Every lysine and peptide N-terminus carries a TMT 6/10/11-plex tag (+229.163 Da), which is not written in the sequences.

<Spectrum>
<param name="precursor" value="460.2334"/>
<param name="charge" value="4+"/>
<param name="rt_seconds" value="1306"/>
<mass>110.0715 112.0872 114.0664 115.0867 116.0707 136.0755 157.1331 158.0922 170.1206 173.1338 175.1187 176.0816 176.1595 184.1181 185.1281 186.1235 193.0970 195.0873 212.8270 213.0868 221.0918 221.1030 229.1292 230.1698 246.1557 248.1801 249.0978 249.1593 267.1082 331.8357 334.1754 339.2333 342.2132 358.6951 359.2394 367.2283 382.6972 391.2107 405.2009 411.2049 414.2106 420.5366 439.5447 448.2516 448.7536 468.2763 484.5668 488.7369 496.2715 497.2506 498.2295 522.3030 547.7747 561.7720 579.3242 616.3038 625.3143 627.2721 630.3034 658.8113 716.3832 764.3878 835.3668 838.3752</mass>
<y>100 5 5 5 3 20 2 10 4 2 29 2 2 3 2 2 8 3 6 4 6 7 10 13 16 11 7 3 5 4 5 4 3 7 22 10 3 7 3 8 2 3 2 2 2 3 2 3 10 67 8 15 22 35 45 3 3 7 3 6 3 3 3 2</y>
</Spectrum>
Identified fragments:
mz,ion
175.1187,y1
246.1557,y2
359.2394,y3
522.3030,y4
579.3242,y5
716.3832,y6
358.6951,y6++
367.2283,b1
184.1181,b1++
496.2715,b2
625.3143,b3
391.2107,b4++
497.2506,b6++
331.8357,b6+++
561.7720,b7++
630.3034,b8++
420.5366,b8+++
658.8113,b9++
439.5447,b9+++
158.0922,y1-NH3
229.1292,y2-NH3
342.2132,y3-NH3
414.2106,y7-H2O++
764.3878,b4-NH3
382.6972,b4-NH3++
488.7369,b6-NH3++
339.2333,a1
468.2763,a2
157.1331,internal IA-CO
185.1281,internal IA
193.0970,internal GY-CO
195.0873,internal HG
213.0868,internal PD
221.0918,internal GY
249.0978,internal EH-H2O
267.1082,internal EH
334.1754,internal GYI
498.2295,internal ERPD
110.0715,imm. H
112.0872,imm. R-NH3
136.0755,imm. Y
230.1698,cleaved tag
Candidate peptides:
1. HEERPDEHGYIAR (99%)
PTMs: only the fixed ones
Chemical formula: C76[13C]4H121N24[15N]O25
Calculated mass: 1836.9070 Da
Cleavages seen: 11 of 12
Taxon: Equus caballus
Residues the ladder does not order: P5-D6

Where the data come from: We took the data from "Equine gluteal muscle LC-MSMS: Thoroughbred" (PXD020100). The biological material was derived from Equus caballus. Sample conditions: strain: Thoroughbred; material: gluteus medius muscle; mixed groups: 5 RER-susceptible and 5 control horses in one TMT11 multiplex. For digestion, trypsin was used. The instrument used was Q Exactive HF.